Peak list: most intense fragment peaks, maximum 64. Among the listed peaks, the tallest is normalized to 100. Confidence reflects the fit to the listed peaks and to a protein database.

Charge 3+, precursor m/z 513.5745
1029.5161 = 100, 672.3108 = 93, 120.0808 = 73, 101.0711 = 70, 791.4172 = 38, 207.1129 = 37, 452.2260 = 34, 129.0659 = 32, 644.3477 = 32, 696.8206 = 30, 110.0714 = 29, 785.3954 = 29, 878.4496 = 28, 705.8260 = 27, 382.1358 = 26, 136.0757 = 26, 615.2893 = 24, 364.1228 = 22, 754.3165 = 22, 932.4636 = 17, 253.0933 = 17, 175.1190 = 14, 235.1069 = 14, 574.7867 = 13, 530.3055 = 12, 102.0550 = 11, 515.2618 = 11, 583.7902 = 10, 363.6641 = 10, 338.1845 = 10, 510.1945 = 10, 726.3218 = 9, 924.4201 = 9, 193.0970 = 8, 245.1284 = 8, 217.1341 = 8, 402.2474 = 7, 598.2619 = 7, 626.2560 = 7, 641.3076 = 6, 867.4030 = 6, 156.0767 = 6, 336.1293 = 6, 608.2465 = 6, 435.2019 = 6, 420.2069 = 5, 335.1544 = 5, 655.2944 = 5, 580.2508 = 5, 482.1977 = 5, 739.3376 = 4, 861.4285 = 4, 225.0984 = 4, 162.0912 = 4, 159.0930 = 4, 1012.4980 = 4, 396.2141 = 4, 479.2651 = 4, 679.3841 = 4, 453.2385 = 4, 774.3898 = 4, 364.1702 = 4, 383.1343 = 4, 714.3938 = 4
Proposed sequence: GAEDHPFLGYNYR
Probability: 0.99
Competing matches: none close
Mods: none
Molecular formula: C70H95N19O21
Monoisotopic mass: 1537.6950 Da
Cleavages seen: 11 of 12
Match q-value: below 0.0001
Source protein: Glutamine--scyllo-inositol transaminase (Celly_3038, F0RDB3)
Species: Cellulophaga lytica
Measured neutral mass: 1537.702 Da
Identified fragments:
1029.5161 = 100 (y8), 672.3108 = 93 (y5), 120.0808 = 73 (Imm-F), 101.0711 = 70 (a2), 791.4172 = 38 (none), 207.1129 = 37 (none), 452.2260 = 34 (y3), 129.0659 = 32 (b2), 644.3477 = 32 (none), 696.8206 = 30 (y11-H2O++), 110.0714 = 29 (Imm-H), 785.3954 = 29 (y6), 878.4496 = 28 (none), 705.8260 = 27 (y11++), 382.1358 = 26 (internal EDH), 136.0757 = 26 (Imm-Y), 615.2893 = 24 (y4), 364.1228 = 22 (internal EDH-H2O), 754.3165 = 22 (b7), 932.4636 = 17 (y7), 253.0933 = 17 (internal DH), 175.1190 = 14 (y1), 235.1069 = 14 (none), 574.7867 = 13 (none), 530.3055 = 12 (none), 102.0550 = 11 (Imm-E), 515.2618 = 11 (y8++), 583.7902 = 10 (y9++), 363.6641 = 10 (none), 338.1845 = 10 (y2), 510.1945 = 10 (b5), 726.3218 = 9 (a7), 924.4201 = 9 (b9), 193.0970 = 8 (none), 245.1284 = 8 (internal PF), 217.1341 = 8 (internal PF-CO), 402.2474 = 7 (none), 598.2619 = 7 (y4-NH3), 626.2560 = 7 (none), 641.3076 = 6 (y10++), 867.4030 = 6 (b8), 156.0767 = 6 (none), 336.1293 = 6 (none), 608.2465 = 6 (none), 435.2019 = 6 (y3-NH3), 420.2069 = 5 (none), 335.1544 = 5 (none), 655.2944 = 5 (none), 580.2508 = 5 (none), 482.1977 = 5 (a5), 739.3376 = 4 (none), 861.4285 = 4 (none), 225.0984 = 4 (internal DH-CO), 162.0912 = 4 (none), 159.0930 = 4 (none), 1012.4980 = 4 (y8-NH3), 396.2141 = 4 (none), 479.2651 = 4 (none), 679.3841 = 4 (none), 453.2385 = 4 (none), 774.3898 = 4 (none), 364.1702 = 4 (none), 383.1343 = 4 (none), 714.3938 = 4 (none)

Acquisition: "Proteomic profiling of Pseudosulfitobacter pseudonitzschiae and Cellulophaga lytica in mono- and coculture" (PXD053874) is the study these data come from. The study's record names Cellulophaga lytica and Pseudosulfitobacter pseudonitzschiae. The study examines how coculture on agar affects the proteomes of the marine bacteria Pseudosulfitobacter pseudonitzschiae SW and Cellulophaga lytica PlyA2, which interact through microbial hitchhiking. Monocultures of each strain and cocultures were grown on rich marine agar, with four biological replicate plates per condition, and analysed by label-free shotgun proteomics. Cells harvested from RMAR agar plates, lysed in SDS/DTT buffer by sonication, digested using protein aggregation capture on microparticles; nano-LC (nLC1000) Orbitrap Exploris 480 data-dependent MS/MS, label-free quantification with MaxQuant. Sample conditions: material: cells from agar colonies; medium: RMAR agar (1.2% agar). Cleaved with trypsin. Instrument = Orbitrap Exploris 480; fragmentation = HCD.